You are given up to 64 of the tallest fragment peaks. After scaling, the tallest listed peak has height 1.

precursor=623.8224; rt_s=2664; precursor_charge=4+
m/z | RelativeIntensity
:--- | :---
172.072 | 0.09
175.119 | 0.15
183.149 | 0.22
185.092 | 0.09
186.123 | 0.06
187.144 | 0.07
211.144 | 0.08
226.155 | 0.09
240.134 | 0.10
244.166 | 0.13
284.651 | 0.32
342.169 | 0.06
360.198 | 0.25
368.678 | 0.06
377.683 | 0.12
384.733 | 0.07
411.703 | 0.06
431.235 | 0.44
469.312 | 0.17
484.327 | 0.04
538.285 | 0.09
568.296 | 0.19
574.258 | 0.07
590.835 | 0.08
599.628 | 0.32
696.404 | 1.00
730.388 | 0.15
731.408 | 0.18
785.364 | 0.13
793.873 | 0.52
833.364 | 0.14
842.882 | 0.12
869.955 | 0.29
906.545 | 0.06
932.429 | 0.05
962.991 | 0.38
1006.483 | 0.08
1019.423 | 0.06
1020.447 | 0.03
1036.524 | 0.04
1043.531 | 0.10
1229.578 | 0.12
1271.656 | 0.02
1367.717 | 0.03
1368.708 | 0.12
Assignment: ITLRPDPLPERSTFDADHAGQR [high]
Theoretical neutral mass: 2491.2568 Da
Bonds covered: 9 of 21
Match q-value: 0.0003
Species: Mus musculus
Peak assignments: y1 at 175.119; y3 at 360.198; y4 at 431.235; y5 at 568.296; y5^2 at 284.651; y6^2 at 342.169; y7^2 at 377.683; y14^2 at 793.873; y16^3 at 599.628; b4 at 484.327; b6 at 696.404; b8 at 906.545; b15^2 at 869.955; b17^2 at 962.991; y7-H2O^2 at 368.678; y14-NH3^2 at 785.364; a2 at 187.144; PL-CO internal at 183.149; PL internal at 211.144

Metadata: The sample originates from Mus musculus. Sample conditions: material: nuclear extract; extract: GFP-trap immunoprecipitate. Proteins were subjected to digestion with trypsin. Run on Q Exactive HF-X, fragmented with HCD.